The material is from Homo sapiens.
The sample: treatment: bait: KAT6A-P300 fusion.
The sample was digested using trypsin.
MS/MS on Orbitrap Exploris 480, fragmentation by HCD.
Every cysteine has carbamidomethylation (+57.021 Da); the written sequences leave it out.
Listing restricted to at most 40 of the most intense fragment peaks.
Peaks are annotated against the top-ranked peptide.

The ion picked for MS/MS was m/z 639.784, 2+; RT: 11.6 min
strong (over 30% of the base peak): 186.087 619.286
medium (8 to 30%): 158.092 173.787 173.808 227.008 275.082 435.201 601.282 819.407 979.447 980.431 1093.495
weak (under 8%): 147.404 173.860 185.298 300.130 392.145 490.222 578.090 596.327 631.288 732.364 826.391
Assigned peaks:
- 435.20: y3 +CQK
- 619.29: y5 +PS
- 732.36: y6 +L
- 819.41: y7 +S
- 979.45: y8 +C
- 490.22: y8++
- 1093.50: y9 +N
- 186.09: b2 +NA
- 300.13: b3 +N
- 601.28: y5-H2O
- 158.09: a2
- 275.08: int NC
Call: NANCSLPSCQK (high, 99%)
Modifications: only the fixed ones
Chemical formula: C49H83N17O19S2
Monoisotopic mass: 1277.5493 Da
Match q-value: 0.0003
Neutral mass: 1277.553 Da
Stretches of unproven order: N1-A2, P7-S8, C9-K11